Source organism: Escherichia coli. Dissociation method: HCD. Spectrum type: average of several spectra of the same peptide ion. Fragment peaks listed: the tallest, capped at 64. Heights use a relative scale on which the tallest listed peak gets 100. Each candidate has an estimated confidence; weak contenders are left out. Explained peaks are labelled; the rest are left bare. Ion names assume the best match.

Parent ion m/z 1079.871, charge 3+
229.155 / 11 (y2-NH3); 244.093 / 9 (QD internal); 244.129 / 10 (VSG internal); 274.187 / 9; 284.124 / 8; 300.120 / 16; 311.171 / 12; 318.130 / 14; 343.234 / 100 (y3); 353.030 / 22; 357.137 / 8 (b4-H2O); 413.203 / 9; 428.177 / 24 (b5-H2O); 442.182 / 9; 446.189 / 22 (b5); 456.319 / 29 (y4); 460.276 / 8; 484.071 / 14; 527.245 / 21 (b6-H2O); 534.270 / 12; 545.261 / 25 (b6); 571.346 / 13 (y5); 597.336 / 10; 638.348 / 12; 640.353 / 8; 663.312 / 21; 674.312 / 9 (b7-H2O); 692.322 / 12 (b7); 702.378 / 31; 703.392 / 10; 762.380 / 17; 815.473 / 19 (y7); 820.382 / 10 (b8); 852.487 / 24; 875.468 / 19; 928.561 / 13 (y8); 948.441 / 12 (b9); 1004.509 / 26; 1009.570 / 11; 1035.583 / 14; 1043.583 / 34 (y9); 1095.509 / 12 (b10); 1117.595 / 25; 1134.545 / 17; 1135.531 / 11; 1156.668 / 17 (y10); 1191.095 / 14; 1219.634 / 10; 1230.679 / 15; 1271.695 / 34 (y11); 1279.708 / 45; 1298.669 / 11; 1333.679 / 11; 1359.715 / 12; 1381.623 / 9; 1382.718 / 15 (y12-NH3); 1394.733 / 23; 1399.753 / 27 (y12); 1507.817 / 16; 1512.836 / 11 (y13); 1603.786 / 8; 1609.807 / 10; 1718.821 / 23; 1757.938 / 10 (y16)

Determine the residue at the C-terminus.
Lysine (K).

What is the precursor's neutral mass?
Evaluating 3 × (m/z − 1.00728) gives 3236.591 Da.

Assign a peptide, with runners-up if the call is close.
SATDAVFQQFGGGDVSGTLQDIDLIMDIPVK (prob. 99%)

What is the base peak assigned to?
Peak at m/z 343.234, assigned y3: the last 3 residues (PVK), charge 1+.

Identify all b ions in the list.
b5, b6, b7, b8, b9 and b10.

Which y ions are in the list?
y3, y4, y5, y7, y8, y9, y10, y11, y12, y13 and y16.